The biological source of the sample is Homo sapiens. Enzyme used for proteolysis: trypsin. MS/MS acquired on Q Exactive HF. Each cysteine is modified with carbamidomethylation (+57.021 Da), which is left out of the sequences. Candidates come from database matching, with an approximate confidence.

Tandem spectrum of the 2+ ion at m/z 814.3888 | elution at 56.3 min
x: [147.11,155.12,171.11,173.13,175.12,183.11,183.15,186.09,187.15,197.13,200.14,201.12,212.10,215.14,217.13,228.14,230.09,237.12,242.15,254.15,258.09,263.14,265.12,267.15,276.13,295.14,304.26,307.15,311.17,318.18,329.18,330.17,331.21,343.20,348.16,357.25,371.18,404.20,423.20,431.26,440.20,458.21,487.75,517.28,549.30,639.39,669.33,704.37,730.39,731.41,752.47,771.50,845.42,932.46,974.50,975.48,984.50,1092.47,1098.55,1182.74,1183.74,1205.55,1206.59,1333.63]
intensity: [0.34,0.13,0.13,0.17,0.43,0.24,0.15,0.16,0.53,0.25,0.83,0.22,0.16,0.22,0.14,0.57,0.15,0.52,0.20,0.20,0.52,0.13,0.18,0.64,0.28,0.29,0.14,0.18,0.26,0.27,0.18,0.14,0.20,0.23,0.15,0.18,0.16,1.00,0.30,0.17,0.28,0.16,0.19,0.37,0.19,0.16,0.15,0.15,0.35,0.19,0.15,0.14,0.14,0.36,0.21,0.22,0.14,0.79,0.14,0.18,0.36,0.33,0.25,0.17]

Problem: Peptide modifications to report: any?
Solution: The answer is no.

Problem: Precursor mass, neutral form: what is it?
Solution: 1626.763 Da, the result of (m/z minus 1.00728) times 2.

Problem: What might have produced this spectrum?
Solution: FFQLCSDNVWGVR (confidence 99%)

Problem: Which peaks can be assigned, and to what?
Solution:
175.12  y1
267.15  a2
295.14  b2
331.21  y3
423.20  b3
458.21  y8-NH3(2+)
517.28  y4
730.39  y6
845.42  y7
932.46  y8
1092.47  y9
1205.55  y10
1333.63  y11